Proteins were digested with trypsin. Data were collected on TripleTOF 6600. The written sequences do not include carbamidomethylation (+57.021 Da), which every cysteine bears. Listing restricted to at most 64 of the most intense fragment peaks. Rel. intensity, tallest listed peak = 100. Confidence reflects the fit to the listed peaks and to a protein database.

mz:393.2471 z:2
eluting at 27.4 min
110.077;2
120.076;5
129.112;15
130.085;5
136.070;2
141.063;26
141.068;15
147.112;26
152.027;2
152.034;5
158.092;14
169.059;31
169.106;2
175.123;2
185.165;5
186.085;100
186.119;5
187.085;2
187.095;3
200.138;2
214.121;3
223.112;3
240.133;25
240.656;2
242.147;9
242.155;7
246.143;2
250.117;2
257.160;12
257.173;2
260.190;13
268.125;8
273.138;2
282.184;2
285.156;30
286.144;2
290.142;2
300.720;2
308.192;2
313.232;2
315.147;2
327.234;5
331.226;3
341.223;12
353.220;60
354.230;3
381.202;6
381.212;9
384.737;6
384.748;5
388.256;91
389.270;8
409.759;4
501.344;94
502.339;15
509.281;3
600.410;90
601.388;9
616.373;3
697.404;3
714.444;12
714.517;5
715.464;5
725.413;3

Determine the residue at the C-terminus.
Lysine, written K.

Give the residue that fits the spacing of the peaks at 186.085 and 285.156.
The gap equals 99.071 and corresponds to valine (V), which has a residue mass of 99.068.

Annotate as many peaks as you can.
- 147.112: y1 +K
- 260.190: y2 +I
- 331.226: y3 +A
- 388.256: y4 +G
- 501.344: y5 +L
- 600.410: y6 +V
- 714.444: y7 +N
- 186.085: b2 +AN
- 285.156: b3 +V
- 130.085: y1-NH3
- 186.119: y4-NH3++
- 697.404: y7-NH3
- 169.059: b2-NH3
- 268.125: b3-NH3
- 381.212: b4-NH3
- 509.281: b6-NH3
- 158.092: a2
- 257.160: a3
- 384.737: precursor-NH3++
- 214.121: int NV
- 242.147: int LGA
- 341.223: int VLGA
- 187.085: b2 isotope
- 502.339: y5 isotope

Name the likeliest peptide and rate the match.
ANVLGAIK [98%]